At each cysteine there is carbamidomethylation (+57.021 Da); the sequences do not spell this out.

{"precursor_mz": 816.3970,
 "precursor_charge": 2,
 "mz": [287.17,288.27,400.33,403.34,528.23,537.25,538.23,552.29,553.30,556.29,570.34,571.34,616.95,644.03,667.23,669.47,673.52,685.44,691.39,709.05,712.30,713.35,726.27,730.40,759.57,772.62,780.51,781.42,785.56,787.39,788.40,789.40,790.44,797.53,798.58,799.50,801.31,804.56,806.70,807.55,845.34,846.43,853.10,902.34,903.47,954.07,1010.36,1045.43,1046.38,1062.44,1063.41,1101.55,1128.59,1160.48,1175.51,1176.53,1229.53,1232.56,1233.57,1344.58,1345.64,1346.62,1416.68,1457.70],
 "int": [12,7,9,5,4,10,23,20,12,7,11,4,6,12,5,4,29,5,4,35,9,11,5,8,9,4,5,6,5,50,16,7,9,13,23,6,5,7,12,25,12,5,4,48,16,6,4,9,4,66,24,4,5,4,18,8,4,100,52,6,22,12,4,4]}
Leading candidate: NTAIGLCDPWTDLR
Certainty: 99%
Mods: only the fixed ones
Calculated mass: 1630.7773 Da
Mass error: +1.3 ppm
Share of listed intensity explained: 75%
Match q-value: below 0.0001
Measured neutral mass: 1630.779 Da
Marked peaks: y3 = 403.34, y6 = 787.39, y7 = 902.34, y8 = 1062.44, y9 = 1175.51, y10 = 1232.56, y10++ = 616.95, y11 = 1345.64, y11++ = 673.52, y12 = 1416.68, y12++ = 709.05, y13++ = 759.57, b3 = 287.17, b4 = 400.33, b6 = 570.34, b7 = 730.40, b8 = 845.34, b10 = 1128.59, b11 = 1229.53, b12 = 1344.58, b13 = 1457.70, y8-NH3 = 1045.43, b6-H2O = 552.29, b7-H2O = 712.30, b7-NH3 = 713.35, precursor-H2O++ = 807.55, b6 M+1 = 571.34, y6 M+1 = 788.40, b8 M+1 = 846.43, y7 M+1 = 903.47, y8-NH3 M+1 = 1046.38, y8 M+1 = 1063.41, y9 M+1 = 1176.53, y10 M+1 = 1233.57, y11 M+1 = 1346.62

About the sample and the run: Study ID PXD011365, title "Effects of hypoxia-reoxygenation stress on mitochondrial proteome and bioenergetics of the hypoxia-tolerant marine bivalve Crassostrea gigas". Source species: Magallana gigas. Recorded for this sample: material: gill mitochondria; extract: phosphoprotein-enriched mitochondrial proteins. Peptides were produced with trypsin as the protease. Fragment tolerance: 0.5 m/z.